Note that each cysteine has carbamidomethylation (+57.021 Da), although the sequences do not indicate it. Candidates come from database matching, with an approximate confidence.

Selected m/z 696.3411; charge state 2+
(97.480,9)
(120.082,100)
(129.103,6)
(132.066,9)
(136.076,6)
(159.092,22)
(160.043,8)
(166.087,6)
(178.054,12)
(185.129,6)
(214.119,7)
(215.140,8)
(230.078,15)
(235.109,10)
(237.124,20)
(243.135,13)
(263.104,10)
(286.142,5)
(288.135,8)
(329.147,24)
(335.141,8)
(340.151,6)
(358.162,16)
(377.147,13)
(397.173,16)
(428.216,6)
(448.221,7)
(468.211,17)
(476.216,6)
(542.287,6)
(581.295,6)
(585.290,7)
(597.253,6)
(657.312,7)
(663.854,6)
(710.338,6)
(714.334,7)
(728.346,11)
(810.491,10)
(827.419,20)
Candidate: LEDLADAVVNDFA [0.99]
Chemical formula: C61H94N14O23
Calculated monoisotopic mass: 1390.6616 Da
Matched intensity: 64%
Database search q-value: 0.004
Observed mass: 1390.668 Da
Fragment matches: {"Imm-F": 120.082, "int(LA)": 185.129, "int(VN)": 214.119, "a2": 215.140, "int(ND)": 230.078, "int(DF-CO)": 235.109, "y2": 237.124, "b2": 243.135, "int(DF)": 263.104, "int(DAV)": 286.142, "int(VND)": 329.147, "b3-H2O": 340.151, "b3": 358.162, "int(NDF)": 377.147, "int(VVND)": 428.216, "int(VNDF)": 476.216, "b5": 542.287, "b6": 657.312, "b7-H2O": 710.338, "b7": 728.346, "b8": 827.419}

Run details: The digest was prepared with trypsin. Instrument: Q Exactive, HCD.